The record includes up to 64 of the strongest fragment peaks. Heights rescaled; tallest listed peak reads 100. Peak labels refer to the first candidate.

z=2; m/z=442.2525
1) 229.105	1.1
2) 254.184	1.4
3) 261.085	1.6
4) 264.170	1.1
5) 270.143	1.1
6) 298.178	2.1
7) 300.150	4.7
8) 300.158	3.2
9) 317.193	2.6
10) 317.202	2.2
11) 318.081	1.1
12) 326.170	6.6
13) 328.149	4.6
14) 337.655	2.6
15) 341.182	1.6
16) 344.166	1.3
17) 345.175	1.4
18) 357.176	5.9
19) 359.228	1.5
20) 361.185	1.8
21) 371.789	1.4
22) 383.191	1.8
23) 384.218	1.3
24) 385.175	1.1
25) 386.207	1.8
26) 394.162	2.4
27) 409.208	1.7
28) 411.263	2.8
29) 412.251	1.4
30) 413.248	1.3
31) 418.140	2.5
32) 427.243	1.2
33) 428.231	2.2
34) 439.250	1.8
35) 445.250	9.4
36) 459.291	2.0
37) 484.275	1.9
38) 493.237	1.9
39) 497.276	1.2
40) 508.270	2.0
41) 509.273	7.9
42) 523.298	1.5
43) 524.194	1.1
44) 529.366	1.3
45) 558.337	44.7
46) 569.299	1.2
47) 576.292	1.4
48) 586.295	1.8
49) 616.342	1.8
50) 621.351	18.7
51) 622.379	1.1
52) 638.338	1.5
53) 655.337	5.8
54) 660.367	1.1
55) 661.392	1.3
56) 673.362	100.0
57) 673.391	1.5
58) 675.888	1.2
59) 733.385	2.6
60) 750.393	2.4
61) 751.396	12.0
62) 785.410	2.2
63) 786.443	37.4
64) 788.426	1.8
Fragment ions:
m/z 317.193: y3 +AAR
m/z 445.250: y4 +Q
m/z 558.337: y5 +L
m/z 673.362: y6 +D
m/z 786.443: y7 +I
m/z 326.170: b3 +PID
m/z 439.250: b4 +L
m/z 427.243: y4-H2O
m/z 298.178: a3
m/z 357.176: DLQ internal
Call: PIDLQAAR
P(correct): 0.99
Not ruled out: none close
Modifications: none
Molecular formula: C38H66N12O12
Monoisotopic mass: 882.4923 Da
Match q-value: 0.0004
Protein: Type I secretion protein CdzB, adaptor (cdzB, A0A0H3C5E3)
Protein's organism: Caulobacter vibrioides
Cleavage: one end was not made by the enzyme

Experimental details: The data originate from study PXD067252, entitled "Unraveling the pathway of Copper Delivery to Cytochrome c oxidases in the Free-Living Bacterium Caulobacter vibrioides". This sample is of Caulobacter vibrioides NA1000 origin. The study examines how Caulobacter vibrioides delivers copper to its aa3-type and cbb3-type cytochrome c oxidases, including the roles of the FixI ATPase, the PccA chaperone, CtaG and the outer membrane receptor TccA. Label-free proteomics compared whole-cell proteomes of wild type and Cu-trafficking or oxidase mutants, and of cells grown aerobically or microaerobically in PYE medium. Conditions of this sample: strain: NA1000; material: whole cells. Proteins were digested with trypsin. Spectrometer: timsTOF Pro.